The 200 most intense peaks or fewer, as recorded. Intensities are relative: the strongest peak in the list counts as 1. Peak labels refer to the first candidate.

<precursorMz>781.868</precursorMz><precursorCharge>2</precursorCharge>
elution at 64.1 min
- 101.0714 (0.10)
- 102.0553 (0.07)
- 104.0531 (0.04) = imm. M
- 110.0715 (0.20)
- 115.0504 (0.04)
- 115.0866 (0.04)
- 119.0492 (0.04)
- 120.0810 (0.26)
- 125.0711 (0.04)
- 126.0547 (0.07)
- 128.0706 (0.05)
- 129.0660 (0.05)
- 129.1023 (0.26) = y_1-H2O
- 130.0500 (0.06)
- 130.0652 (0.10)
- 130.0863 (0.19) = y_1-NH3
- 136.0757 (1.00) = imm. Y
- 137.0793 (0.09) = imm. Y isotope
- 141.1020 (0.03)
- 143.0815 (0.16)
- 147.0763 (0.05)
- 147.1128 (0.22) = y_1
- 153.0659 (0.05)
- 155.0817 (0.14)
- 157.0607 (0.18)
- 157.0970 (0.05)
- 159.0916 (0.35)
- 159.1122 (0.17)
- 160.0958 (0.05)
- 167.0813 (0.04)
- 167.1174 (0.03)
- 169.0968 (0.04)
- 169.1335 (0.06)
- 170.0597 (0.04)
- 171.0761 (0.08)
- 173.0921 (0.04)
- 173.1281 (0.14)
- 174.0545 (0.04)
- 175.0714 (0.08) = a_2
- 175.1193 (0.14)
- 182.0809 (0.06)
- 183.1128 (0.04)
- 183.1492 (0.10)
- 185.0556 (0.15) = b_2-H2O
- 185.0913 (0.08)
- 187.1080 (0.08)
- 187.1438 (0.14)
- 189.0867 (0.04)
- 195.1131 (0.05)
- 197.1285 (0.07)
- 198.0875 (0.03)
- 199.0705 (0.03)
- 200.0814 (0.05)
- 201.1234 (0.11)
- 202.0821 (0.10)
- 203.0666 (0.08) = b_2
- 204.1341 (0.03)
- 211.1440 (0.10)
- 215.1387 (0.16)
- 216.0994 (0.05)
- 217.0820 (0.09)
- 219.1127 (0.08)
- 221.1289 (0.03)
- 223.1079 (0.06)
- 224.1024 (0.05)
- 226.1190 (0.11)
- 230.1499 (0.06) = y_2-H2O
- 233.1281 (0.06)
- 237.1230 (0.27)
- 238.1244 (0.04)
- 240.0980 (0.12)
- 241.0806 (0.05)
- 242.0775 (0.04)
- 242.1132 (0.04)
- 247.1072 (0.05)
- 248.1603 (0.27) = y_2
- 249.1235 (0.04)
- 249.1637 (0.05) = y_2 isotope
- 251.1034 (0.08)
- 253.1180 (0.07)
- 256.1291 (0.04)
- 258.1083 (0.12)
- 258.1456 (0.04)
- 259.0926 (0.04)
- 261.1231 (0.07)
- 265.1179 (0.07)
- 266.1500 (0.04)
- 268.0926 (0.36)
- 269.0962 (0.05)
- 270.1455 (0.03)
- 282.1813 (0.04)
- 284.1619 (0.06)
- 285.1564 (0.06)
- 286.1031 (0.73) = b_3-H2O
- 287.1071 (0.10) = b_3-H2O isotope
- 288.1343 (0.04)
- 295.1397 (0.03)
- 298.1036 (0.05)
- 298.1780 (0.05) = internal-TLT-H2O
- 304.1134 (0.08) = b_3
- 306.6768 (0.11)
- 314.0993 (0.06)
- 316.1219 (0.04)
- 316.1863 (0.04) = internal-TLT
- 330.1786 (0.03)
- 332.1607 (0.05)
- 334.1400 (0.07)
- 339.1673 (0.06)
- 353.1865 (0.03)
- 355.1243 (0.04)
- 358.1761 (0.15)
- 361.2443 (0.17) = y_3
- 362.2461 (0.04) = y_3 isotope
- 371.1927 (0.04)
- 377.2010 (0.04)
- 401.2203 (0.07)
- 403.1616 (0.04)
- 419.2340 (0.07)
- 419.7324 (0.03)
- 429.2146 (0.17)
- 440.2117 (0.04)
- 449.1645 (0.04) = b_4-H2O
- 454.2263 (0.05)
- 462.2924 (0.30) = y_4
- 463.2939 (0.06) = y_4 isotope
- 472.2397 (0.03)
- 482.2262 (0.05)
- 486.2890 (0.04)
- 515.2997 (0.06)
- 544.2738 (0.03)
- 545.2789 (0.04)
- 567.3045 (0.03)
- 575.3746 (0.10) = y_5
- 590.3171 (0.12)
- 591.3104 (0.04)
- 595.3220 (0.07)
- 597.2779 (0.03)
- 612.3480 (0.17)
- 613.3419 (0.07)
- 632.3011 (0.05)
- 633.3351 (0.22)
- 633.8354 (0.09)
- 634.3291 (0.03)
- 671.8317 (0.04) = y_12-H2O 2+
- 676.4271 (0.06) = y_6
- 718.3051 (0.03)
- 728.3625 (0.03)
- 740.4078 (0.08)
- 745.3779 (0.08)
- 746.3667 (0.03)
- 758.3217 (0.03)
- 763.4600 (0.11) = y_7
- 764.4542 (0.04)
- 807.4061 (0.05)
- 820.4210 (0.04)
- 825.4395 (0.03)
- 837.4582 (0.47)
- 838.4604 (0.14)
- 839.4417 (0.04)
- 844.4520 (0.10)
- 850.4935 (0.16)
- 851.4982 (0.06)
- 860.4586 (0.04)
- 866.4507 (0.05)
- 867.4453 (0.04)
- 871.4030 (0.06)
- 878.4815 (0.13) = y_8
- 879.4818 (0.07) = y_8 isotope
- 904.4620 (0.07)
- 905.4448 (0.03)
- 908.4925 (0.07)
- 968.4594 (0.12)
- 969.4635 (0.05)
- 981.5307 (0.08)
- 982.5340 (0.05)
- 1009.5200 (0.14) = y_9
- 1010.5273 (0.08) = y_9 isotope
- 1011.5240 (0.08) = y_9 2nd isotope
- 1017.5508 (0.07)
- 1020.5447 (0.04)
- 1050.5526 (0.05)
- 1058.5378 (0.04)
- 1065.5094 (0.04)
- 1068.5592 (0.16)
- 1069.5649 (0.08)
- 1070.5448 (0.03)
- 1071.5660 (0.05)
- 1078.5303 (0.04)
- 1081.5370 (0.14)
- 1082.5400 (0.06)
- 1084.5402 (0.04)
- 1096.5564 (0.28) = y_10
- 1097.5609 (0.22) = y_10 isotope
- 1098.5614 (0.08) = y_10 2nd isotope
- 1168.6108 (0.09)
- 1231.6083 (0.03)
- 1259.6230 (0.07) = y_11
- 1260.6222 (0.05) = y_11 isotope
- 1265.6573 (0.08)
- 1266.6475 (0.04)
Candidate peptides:
1. DSTYSMS[Formyl]STLTLTK | fair, 65%
2. DSTYS[Formyl]MSSTLTLTK | speculative, 15%
3. DSTYSMSS[Formyl]TLTLTK | speculative, 5%
4. anything else | speculative, 15%
Neutral mass: 1561.721 Da

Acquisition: Organism(s): Drosophila melanogaster. The proteins underwent trypsin digestion. MS2 spectra: HCD, acquired on Q Exactive.